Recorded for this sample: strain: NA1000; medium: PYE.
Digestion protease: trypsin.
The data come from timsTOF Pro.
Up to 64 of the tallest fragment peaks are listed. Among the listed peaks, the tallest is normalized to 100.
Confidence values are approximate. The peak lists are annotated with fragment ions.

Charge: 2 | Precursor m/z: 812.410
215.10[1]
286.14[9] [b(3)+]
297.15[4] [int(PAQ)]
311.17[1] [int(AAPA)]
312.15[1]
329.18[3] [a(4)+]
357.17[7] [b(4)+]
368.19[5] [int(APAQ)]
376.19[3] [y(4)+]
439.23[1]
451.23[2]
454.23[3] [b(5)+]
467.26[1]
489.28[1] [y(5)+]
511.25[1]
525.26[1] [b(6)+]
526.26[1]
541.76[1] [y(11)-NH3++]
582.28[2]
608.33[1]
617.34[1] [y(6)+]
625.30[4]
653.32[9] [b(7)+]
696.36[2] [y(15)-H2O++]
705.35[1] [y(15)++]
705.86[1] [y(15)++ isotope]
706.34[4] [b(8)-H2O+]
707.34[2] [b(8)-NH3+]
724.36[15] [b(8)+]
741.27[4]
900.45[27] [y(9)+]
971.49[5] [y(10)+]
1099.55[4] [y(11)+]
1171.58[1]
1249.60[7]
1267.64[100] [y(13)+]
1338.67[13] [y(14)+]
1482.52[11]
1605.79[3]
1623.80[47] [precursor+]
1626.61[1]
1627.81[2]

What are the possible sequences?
{"VDAAPAQAPGEQLGGSR": 0.99}